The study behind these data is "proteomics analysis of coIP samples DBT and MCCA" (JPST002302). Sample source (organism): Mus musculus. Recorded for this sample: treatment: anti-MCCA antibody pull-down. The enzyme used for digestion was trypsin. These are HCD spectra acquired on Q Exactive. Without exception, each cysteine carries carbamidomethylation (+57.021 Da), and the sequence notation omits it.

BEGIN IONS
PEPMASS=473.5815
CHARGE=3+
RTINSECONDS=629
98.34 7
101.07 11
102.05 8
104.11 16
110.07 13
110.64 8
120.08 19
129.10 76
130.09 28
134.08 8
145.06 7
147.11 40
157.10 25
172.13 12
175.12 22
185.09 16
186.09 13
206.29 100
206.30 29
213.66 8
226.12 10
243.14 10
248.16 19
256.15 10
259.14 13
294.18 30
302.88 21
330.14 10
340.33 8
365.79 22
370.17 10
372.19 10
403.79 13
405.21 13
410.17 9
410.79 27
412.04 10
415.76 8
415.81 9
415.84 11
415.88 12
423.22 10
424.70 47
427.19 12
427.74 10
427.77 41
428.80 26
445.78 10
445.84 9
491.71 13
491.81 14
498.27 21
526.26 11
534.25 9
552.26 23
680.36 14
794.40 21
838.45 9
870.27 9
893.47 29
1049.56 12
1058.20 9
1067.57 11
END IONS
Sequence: PSGQGVVNKEEFK, 99%
Modifications: none
Chemical formula: C62H99N17O21
Calculated monoisotopic mass: 1417.7201 Da
Mass error: +1.8 ppm
Explained intensity: 42%
Bond coverage: 10 of 12
Source protein: Myosin regulatory light chain 2, atrial isoform (Myl7, Q9QVP4)
Neutral mass: 1417.723 Da
Peak annotations: 101.07 [immonium Q] | 102.05 [immonium E] | 120.08 [immonium F] | 129.10 [y1-H2O] | 130.09 [y1-NH3] | 147.11 [y1] | 157.10 [a2] | 185.09 [b2] | 294.18 [y2] | 330.14 [internal-SGQG] | 370.17 [b4] | 372.19 [internal-NKE] | 405.21 [y3-H2O] | 410.17 [b5-NH3] | 423.22 [y3] | 427.19 [b5] | 498.27 [a6] | 526.26 [b6] | 534.25 [y4-H2O] | 552.26 [y4] | 680.36 [y5] | 794.40 [y6] | 893.47 [y7] | 1049.56 [y9]